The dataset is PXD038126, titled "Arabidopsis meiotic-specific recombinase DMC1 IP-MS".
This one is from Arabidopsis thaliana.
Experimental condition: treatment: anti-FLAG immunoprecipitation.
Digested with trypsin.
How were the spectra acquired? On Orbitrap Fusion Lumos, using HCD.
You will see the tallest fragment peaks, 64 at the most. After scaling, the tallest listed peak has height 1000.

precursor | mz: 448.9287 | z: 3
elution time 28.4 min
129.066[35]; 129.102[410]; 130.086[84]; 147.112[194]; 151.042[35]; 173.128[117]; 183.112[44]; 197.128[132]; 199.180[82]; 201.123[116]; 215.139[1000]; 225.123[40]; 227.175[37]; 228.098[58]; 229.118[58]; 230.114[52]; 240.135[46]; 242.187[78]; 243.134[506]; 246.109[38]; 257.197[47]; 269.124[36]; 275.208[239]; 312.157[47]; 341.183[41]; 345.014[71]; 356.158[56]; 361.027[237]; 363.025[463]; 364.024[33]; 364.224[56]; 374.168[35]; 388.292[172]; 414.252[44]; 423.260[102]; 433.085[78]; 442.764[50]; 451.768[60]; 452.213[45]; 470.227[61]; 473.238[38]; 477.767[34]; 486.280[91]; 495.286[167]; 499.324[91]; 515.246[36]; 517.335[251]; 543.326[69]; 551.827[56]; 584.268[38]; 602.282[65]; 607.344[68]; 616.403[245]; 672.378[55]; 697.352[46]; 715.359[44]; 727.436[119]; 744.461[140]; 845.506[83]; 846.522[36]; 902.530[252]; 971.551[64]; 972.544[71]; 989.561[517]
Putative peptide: IELSGTQVEIKK
Conf.: 99%
Alternatives: n/a
Modified residues: none; Calculated mass: 1343.7660 Da; Mass error: -1.3 ppm; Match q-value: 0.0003; Stretches of unproven order: I1-E2
Annotated peaks: 147.112 -> y1, 275.208 -> y2, 388.292 -> y3, 517.335 -> y4, 616.403 -> y5, 744.461 -> y6, 845.506 -> y7, 423.260 -> y7++, 902.530 -> y8, 451.768 -> y8++, 989.561 -> y9, 495.286 -> y9++, 551.827 -> y10++, 243.134 -> b2, 129.102 -> y1-H2O, 130.086 -> y1-NH3, 257.197 -> y2-H2O, 499.324 -> y4-H2O, 727.436 -> y6-NH3, 364.224 -> y6-NH3++, 414.252 -> y7-H2O++, 442.764 -> y8-H2O++, 971.551 -> y9-H2O, 972.544 -> y9-NH3, 486.280 -> y9-H2O++, 607.344 -> y11-H2O++, 225.123 -> b2-H2O, 215.139 -> a2, 173.128 -> internal LS-CO, 183.112 -> internal LS-H2O, 201.123 -> internal LS, 228.098 -> internal SGT-H2O, 229.118 -> internal VE, 230.114 -> internal TQ, 242.187 -> internal IK, 246.109 -> internal SGT, 374.168 -> internal SGTQ